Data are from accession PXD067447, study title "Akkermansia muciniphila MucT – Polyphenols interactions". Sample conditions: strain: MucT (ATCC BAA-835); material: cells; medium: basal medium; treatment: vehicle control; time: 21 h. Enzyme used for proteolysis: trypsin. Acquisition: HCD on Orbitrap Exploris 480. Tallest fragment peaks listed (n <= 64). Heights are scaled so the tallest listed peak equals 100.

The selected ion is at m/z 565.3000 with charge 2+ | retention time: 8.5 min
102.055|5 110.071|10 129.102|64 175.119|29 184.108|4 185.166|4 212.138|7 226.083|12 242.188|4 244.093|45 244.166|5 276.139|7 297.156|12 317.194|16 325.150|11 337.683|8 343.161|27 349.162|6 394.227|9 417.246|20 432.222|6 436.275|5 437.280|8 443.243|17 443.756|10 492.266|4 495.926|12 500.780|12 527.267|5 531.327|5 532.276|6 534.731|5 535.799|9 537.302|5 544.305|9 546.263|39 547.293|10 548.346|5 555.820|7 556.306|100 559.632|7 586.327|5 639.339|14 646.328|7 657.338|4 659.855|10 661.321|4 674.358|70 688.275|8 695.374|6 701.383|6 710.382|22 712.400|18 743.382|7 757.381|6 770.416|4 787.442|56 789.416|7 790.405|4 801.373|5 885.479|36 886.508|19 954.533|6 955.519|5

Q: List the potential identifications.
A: ENVIKNDAAR (0.99)

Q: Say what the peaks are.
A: a1 at 102.06 | y1 at 175.12 | b2-H2O at 226.08 | internal IK at 242.19 | b2 at 244.09 | y3 at 317.19 | b3-H2O at 325.15 | y6^2 at 337.68 | b3 at 343.16 | y7^2 at 394.23 | y4 at 432.22 | y8^2 at 443.76 | y9-NH3^2 at 492.27 | y9^2 at 500.78 | y5 at 546.26 | y6-NH3 at 657.34 | y6 at 674.36 | y7-NH3 at 770.42 | y7 at 787.44 | y8 at 886.51